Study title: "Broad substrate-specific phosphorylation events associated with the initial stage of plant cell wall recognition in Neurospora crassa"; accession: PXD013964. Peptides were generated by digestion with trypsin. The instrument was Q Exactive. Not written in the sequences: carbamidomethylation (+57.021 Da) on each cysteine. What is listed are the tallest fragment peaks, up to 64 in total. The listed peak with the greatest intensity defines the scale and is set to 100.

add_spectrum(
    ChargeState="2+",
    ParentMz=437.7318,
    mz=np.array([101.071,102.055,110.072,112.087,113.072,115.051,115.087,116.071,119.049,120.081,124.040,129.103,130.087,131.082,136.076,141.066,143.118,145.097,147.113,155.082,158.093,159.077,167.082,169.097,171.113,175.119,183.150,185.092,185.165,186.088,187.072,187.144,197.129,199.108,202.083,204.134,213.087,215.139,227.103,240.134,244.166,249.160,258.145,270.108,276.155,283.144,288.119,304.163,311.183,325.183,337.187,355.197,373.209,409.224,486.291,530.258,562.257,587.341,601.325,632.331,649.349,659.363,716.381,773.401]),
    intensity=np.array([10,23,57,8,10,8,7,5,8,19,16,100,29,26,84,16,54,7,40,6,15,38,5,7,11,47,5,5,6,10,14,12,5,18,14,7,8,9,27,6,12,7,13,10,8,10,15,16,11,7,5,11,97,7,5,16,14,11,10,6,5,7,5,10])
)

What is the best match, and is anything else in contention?
1. TGETLPEK | 0.99

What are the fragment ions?
y1 at 147.113, y2 at 276.155, y3 at 373.209, y4 at 486.291, y5 at 587.341, y6 at 716.381, y7 at 773.401, b2 at 159.077, b3 at 288.119, y1-H2O at 129.103, y1-NH3 at 130.087, y2-H2O at 258.145, y3-H2O at 355.197, b2-H2O at 141.066, b3-H2O at 270.108, a2 at 131.082, Imm-E at 102.055